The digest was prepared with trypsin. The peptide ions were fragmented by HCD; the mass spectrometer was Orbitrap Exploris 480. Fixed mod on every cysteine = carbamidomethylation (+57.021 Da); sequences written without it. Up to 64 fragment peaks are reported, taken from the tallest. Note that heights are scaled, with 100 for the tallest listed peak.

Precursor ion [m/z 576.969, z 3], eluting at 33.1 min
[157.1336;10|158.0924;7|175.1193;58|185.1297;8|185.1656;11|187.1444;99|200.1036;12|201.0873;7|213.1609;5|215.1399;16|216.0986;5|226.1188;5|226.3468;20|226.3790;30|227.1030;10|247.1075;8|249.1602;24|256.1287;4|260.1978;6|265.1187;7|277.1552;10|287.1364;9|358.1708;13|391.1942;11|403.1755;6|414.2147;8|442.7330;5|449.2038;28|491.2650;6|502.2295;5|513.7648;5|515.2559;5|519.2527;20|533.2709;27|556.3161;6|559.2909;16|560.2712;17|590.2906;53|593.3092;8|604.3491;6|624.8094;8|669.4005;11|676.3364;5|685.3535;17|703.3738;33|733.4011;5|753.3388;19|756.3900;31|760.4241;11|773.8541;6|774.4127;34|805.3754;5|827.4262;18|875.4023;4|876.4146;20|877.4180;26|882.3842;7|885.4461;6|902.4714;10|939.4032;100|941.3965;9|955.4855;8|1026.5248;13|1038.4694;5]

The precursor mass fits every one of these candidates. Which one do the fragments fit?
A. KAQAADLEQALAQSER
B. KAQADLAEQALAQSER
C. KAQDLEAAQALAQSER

Candidate C. Matched b and y ions per candidate: 12 for A, 12 for B and 14 for C.

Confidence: very strong, 99%
Fragment annotation: 175.1193 -> y1; 391.1942 -> y3; 519.2527 -> y4; 590.2906 -> y5; 703.3738 -> y6; 774.4127 -> y7; 902.4714 -> y8; 685.3535 -> b6; 756.3900 -> b7; 827.4262 -> b8; 414.2147 -> b8(2+); 955.4855 -> b9; 1026.5248 -> b10; 513.7648 -> b10(2+); 158.0924 -> y1-NH3; 287.1364 -> y2-NH3; 502.2295 -> y4-NH3; 885.4461 -> y8-NH3; 442.7330 -> y8-H2O(2+)